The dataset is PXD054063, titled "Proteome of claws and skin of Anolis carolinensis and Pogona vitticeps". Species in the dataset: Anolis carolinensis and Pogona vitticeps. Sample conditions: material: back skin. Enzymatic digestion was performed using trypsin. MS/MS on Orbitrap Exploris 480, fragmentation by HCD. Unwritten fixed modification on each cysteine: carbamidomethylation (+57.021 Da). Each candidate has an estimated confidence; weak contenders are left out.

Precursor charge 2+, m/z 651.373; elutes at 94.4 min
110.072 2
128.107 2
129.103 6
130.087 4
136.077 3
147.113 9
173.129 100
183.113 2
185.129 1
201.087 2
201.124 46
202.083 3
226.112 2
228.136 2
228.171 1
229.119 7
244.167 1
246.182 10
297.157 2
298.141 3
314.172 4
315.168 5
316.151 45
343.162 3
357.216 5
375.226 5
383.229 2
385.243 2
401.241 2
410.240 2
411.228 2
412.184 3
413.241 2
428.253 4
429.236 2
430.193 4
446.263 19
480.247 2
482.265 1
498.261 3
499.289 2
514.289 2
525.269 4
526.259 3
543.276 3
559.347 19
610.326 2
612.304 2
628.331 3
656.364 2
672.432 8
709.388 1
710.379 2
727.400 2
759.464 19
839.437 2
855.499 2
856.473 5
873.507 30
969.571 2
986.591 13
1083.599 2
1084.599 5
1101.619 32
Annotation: 129.10 [y1-18], 130.09 [y1-17], 147.11 [y1], 173.13 [a2], 183.11 [b2-18], 185.13 [internal-IA], 201.09 [internal-AE], 201.12 [b2], 202.08 [internal-NS], 228.14 [internal-LN], 228.17 [y2-18], 229.12 [internal-LD], 246.18 [y2], 297.16 [internal-LNS-18], 298.14 [b3-18], 314.17 [internal-IAE], 315.17 [internal-LNS], 316.15 [b3], 343.16 [internal-DLN], 357.22 [y3-18], 375.23 [y3], 401.24 [a4], 411.23 [b4-18], 413.24 [internal-IAEV], 428.25 [y4-18], 429.24 [b4], 430.19 [internal-DLNS], 446.26 [y4], 525.27 [b5-18], 543.28 [b5], 559.35 [y5], 612.30 [b6-18], 672.43 [y6], 759.46 [y7], 855.50 [y8-18], 856.47 [b8], 873.51 [y8], 969.57 [y9-17], 986.59 [y9], 1083.60 [y10-18], 1084.60 [y10-17], 1101.62 [y10]
Proposed sequence: SLDLNSIIAEVK (99%)
Modified residues: none | Molecular formula: C57H100N14O20 | Theoretical neutral mass: 1300.7238 Da | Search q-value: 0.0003 | Protein: Keratin, type II cytoskeletal 6A-like (LOC110090296, A0A6J0VBD4) | Precursor neutral mass: 1300.731 Da